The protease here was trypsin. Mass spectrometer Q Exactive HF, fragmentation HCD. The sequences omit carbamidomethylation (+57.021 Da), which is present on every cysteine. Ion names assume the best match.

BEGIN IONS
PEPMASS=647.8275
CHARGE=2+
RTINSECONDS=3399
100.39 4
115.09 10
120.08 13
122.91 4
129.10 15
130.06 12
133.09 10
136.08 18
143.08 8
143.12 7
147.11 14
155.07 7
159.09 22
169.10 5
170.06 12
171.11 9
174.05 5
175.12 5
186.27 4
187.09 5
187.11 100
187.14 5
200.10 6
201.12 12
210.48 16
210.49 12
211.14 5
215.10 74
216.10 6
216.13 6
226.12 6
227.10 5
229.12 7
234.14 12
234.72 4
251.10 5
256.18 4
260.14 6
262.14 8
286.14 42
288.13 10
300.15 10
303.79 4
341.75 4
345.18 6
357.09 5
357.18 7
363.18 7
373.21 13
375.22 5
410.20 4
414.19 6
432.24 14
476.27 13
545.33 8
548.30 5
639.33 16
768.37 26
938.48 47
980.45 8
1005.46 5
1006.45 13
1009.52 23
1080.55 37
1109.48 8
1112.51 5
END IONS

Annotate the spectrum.
y(1)+ (147.11), y(2)+ (234.14), y(3)+ (363.18), y(4)+ (476.27), y(5)+ (639.33), y(6)+ (768.37), y(8)+ (938.48), y(9)+ (1009.52), y(10)+ (1080.55), b(2)+ (215.10), b(3)+ (286.14), b(4)+ (357.18), b(5)+ (414.19), y(1)-H2O+ (129.10), y(2)-H2O+ (216.13), y(3)-H2O+ (345.18), a(2)+ (187.11), int AA-CO (115.09), int AA (143.08), int VA-CO (143.12), int VA (171.11), int AAG (200.10), int GLE (300.15), Imm-Y (136.08)

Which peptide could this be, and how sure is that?
  DVAAGLEYLESK [99%]

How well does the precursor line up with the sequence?
From the calculated m/z, 647.8299, an error of -3.7 ppm follows.

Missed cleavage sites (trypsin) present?
Zero missed sites.

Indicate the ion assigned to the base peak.
The ion observed at m/z 187.11 is a(2)+. It represents the first 2 residues (DV), charge 1+, minus CO.

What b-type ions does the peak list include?
b2, b3, b4 and b5.